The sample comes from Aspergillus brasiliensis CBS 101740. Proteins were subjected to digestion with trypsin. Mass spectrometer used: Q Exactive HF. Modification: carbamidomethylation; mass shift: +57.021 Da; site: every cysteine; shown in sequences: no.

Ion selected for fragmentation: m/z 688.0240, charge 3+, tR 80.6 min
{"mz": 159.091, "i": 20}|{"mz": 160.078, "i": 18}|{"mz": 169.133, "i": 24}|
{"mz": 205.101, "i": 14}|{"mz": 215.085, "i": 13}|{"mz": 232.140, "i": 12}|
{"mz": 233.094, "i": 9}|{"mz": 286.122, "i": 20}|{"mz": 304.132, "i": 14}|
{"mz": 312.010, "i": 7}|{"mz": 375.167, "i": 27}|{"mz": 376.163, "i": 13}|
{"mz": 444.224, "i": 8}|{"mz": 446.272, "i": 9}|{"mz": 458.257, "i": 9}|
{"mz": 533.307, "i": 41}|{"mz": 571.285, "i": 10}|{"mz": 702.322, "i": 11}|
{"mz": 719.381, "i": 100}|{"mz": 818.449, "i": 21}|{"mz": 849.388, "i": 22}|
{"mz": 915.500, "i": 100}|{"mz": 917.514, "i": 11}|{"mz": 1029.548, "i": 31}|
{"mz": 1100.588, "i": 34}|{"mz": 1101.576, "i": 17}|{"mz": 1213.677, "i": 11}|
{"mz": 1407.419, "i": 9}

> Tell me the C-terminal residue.
Arginine, symbol R.

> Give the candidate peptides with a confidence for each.
MTAAVGGNFIANPVWSTLGR
Estimated confidence: 99%

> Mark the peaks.
| m/z | ion |
|---|---|
| 719.381 | y6 |
| 915.500 | y8 |
| 533.307 | y5 |
| 1100.588 | y10 |
| 1029.548 | y9 |
| 375.167 | b4 |
| 849.388 | b9 |
| 818.449 | y7 |
| 159.091 | immonium W |
| 286.122 | b3-H2O |
| 205.101 | a2 |
| 304.132 | b3 |
| 215.085 | b2-H2O |
| 376.163 | internal GGNF |
| 232.140 | y2 |
| 702.322 | b8 |
| 1213.677 | y11 |
| 571.285 | internal PVWST |
| 233.094 | b2 |
| 458.257 | y8++ |
| 446.272 | y4 |

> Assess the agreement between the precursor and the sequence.
From the calculated m/z, 688.0228, an error of +1.7 ppm follows.